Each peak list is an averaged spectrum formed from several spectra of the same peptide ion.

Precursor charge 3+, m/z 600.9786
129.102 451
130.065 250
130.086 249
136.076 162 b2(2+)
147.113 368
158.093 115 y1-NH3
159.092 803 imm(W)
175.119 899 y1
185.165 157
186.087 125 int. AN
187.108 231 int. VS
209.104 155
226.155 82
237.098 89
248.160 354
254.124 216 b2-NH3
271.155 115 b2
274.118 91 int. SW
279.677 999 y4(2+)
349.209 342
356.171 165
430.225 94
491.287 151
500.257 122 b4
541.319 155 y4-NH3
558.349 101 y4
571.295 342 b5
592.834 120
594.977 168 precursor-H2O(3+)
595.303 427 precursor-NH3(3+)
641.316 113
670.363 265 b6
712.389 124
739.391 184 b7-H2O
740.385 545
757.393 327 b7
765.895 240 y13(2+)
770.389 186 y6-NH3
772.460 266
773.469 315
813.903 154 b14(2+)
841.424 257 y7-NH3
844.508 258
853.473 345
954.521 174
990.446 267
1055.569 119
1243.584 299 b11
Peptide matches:
#1 NRTQAVSWANDNLRR	99%
Calculated mass: 1799.9139 Da
Backbone bonds with an ion: 7 of 14

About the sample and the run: Source organism: Escherichia coli. The experiment used HCD for fragmentation.